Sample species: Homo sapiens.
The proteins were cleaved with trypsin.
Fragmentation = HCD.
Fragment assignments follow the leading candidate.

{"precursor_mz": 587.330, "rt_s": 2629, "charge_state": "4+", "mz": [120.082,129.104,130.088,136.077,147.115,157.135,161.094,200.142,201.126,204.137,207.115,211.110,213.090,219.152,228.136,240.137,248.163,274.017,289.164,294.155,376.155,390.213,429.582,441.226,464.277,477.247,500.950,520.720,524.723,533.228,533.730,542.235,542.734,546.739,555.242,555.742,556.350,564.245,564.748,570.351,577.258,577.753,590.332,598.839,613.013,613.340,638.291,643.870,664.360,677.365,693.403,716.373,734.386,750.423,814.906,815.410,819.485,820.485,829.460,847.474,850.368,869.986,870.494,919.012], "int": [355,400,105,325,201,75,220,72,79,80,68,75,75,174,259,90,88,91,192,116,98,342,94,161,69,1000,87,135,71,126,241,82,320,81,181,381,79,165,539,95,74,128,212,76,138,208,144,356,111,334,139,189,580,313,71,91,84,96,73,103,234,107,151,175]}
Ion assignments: {"289.164": "y3", "390.213": "y4", "477.247": "y5", "590.332": "y6", "677.365": "y7", "734.386": "y8", "847.474": "y9", "664.360": "y19+++", "228.136": "b2", "556.350": "b5", "464.277": "b8++", "570.351": "b10++", "643.870": "b11++", "429.582": "b11+++", "693.403": "b12++", "750.423": "b13++", "716.373": "y8-H2O", "829.460": "y9-H2O", "211.110": "b2-NH3", "869.986": "b16-H2O++", "200.142": "a2", "201.126": "internal LS", "870.494": "b16-H2O++ isotope"}
Suggested sequence: VQKLSKNEVLM(+15.99)VNIGSLSTGGR
P(correct): 0.99
Observed mass: 2345.291 Da; Residues whose order the peaks leave open: V1-Q2, L4-S5, K6-E8, V9-L10, G20-R22